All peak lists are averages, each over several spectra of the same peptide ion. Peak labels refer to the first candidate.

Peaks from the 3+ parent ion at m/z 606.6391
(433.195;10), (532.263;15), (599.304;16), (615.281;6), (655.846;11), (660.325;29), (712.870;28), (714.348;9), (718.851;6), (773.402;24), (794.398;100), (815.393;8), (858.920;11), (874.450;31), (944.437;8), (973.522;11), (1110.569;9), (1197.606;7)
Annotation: {"433.195": "y3 +ERE", "532.263": "y4 +V", "660.325": "y5 +Q", "773.402": "y6 +I", "874.450": "y7 +T", "973.522": "y8 +V", "1110.569": "y9 +H", "1197.606": "y10 +S", "599.304": "y10(2+)", "655.846": "y11(2+) +I", "712.870": "y12(2+) +N", "794.398": "y13(2+) +Y", "858.920": "y14(2+) +E", "944.437": "b8"}
Ranking:
#1 TEYNISHVTIQVERE 0.99
Elemental formula: C78H124N22O28
Calculated monoisotopic mass: 1816.8955 Da

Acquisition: Taxonomy: Zea mays. The technique used to fragment the peptides was CID.